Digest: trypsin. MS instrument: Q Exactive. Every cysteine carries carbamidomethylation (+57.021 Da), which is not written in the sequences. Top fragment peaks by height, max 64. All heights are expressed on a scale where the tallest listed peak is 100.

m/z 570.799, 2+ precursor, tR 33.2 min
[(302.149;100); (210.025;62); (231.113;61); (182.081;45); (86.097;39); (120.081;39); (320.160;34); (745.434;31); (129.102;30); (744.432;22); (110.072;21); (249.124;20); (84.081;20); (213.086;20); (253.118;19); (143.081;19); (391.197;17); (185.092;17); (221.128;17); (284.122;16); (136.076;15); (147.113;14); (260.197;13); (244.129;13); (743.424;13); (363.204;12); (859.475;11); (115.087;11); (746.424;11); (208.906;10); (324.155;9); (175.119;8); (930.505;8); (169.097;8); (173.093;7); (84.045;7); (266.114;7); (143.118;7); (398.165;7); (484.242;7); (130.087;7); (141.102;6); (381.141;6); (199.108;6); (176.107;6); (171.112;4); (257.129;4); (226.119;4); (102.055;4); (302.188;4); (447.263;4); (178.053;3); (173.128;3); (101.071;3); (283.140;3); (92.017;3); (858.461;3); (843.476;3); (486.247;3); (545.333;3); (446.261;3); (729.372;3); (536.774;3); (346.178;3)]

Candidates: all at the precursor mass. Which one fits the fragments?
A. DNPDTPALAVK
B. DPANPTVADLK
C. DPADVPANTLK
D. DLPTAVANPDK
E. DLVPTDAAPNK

Answer: B
b and y ion matches: 1 for A, 8 for B, 4 for C, 1 for D and 1 for E.

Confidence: 99%
Fragment matches: 147.113 y1+; 260.197 y2+; 446.261 y4+; 545.333 y5+; 743.424 y7+; 213.086 b2+; 284.122 b3+; 398.165 b4+; 129.102 y1-H2O+; 130.087 y1-NH3+; 266.114 b3-H2O+; 381.141 b4-NH3+; 185.092 a2+; 84.081 imm(K-NH3); 86.097 imm(L/I)